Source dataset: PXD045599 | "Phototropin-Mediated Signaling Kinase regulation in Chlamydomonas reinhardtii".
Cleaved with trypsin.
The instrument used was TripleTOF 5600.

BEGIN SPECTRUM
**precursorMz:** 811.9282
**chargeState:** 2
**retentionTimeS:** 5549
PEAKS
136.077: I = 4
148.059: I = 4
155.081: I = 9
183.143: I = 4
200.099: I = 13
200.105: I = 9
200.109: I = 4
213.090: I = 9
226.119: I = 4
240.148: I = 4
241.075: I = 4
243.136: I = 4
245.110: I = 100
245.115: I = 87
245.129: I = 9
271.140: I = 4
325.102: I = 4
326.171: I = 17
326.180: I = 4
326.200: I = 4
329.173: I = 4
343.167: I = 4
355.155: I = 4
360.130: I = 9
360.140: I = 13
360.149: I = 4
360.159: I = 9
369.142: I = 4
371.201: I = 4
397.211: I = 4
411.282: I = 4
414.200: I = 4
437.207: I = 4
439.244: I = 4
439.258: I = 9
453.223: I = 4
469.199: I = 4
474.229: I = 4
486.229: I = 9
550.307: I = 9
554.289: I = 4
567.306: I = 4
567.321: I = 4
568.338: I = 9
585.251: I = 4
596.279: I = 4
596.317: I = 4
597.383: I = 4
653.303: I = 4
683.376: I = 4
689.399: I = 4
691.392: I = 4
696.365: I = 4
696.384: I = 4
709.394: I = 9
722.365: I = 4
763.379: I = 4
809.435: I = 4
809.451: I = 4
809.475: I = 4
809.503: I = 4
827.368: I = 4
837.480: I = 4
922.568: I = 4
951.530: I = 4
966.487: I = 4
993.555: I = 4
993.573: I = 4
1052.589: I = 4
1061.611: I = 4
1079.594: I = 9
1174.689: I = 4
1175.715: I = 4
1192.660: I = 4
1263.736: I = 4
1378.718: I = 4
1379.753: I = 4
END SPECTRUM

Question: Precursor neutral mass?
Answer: Subtract 1.00728 from the m/z and multiply the result by 2: 1621.842 Da.

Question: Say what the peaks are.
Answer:
y(1)+	148.059
y(2)+	245.115
y(3)+	360.140
b(3)+	200.105
b(4)+	271.140
b(8)+	709.394
b(10)+	966.487
b(11)+	1079.594
b(12)+	1192.660
b(14)+	1378.718
PLD internal	326.171
APLD internal	397.211
PLDL internal	439.258

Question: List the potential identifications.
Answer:
1. GAAAPLDLQELLADPE 99%

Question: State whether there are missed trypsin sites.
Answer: No, none.

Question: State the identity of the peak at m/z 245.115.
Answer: The ion y(2)+ accounts for m/z 245.115: the last 2 residues (PE), charge 1+.

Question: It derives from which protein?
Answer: CoA carboxyltransferase N-terminal domain-containing protein (CHLRE_12g484000v5, A0A2K3D1L8), residues 402 to 417.